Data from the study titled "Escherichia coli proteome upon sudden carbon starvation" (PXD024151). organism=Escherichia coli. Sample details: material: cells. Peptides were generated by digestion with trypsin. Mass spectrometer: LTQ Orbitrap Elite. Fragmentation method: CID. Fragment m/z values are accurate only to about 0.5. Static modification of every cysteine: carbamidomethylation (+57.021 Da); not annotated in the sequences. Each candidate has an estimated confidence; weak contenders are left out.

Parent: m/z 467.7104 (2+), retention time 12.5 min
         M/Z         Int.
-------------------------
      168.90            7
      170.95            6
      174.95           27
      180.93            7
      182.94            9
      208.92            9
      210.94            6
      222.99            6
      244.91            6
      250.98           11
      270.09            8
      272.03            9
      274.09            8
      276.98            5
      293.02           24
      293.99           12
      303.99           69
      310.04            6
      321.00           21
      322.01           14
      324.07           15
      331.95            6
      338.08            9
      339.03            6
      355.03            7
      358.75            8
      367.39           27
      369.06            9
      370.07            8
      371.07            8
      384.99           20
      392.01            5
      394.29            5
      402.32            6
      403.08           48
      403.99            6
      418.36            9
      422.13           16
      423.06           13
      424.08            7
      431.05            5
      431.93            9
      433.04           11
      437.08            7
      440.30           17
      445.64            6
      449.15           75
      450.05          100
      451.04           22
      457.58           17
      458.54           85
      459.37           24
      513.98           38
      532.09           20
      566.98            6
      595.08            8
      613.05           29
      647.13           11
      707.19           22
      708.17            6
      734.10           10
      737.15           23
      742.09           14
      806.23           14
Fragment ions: y1 +R = 174.95, y2 +E = 303.99, y3 +V = 403.08, y5 +DE = 647.13, y5++ = 324.07, y6 +S = 734.10, b2-H2O = 182.94, b3-H2O = 270.09, b4-H2O = 384.99, b5-H2O = 513.98, b6-H2O = 613.05, b7-H2O = 742.09, y4 or b5 = 532.09, parent-H2O++ = 458.54, y3 isotope = 403.99
Candidate peptides:
- EASDEVER (near certain, 99%)
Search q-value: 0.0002; From protein: tRNA modification GTPase MnmE (mnmE, Q8XB41); Species: Escherichia coli; Residues whose order the peaks leave open: E1-A2, D4-E5